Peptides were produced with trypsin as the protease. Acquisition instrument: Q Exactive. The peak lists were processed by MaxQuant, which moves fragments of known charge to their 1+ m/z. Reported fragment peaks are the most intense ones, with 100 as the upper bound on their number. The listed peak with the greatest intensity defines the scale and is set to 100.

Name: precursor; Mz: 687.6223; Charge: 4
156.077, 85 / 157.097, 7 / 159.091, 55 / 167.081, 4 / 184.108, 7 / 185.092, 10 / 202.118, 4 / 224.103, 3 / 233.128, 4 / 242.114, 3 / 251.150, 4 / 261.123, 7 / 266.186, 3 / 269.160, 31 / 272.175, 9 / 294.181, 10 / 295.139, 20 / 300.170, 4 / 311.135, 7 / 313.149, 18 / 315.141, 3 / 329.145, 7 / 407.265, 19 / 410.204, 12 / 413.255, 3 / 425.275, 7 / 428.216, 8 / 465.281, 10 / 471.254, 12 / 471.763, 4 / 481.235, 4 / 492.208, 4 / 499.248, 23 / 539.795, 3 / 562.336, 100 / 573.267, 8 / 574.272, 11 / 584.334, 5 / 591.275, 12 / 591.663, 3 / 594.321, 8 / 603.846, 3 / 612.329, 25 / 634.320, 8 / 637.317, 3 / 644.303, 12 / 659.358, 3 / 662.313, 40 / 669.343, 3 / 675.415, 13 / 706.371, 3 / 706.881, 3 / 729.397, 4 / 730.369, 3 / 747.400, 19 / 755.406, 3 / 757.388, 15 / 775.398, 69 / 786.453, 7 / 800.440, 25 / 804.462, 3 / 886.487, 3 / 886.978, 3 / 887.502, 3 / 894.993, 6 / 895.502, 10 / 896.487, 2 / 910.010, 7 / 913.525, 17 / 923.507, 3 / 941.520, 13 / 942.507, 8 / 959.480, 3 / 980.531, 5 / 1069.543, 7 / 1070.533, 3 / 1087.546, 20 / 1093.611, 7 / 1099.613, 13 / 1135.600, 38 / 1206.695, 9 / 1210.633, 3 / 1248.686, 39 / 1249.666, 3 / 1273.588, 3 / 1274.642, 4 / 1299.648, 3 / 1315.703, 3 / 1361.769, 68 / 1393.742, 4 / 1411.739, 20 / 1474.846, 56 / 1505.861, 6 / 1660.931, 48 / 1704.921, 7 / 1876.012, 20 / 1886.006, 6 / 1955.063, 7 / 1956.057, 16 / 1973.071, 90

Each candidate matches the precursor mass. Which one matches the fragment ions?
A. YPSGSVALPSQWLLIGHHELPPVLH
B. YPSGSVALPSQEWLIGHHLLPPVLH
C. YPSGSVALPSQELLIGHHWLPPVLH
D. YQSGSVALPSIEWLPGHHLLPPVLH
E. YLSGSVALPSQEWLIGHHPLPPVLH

YPSGSVALPSQWLLIGHHELPPVLH (A). In terms of matched b and y ions, the counts are 23 for A, 17 for B, 18 for C, 6 for D and 8 for E.

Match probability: 0.99
Ions assigned:
y1: 156.077
internal PS-CO: 157.097
imm. W: 159.091
internal PS-H2O: 167.081
internal PS: 185.092
internal PSG-H2O: 224.103
a2: 233.128
internal PSG: 242.114
y2-H2O: 251.150
b2: 261.123
y2: 269.160
internal WL-CO: 272.175
internal PPV: 294.181
internal PSQ-H2O: 295.139
internal WL: 300.170
internal PSQ: 313.149
internal PSGS: 329.145
internal LPPV: 407.265
internal WLL: 413.255
internal PSGSV: 428.216
y4: 465.281
b5: 492.208
internal PSGSVA: 499.248
y9^2: 539.795
y5: 562.336
b6-H2O: 573.267
b6: 591.275
a7: 634.320
b7-H2O: 644.303
b7: 662.313
y6: 675.415
a8: 747.400
b8-H2O: 757.388
b8: 775.398
y7-H2O: 786.453
y7: 804.462
y15-NH3^2: 886.487
y15^2: 894.993
y15^2 iso1: 895.502
y8-H2O: 923.507
y8: 941.520
b10: 959.480
b11-H2O: 1069.543
b11: 1087.546
y10: 1135.600
y11: 1248.686
y12: 1361.769
y13: 1474.846
y14: 1660.931
y16: 1876.012
y17-H2O: 1955.063
y17-NH3: 1956.057
y17: 1973.071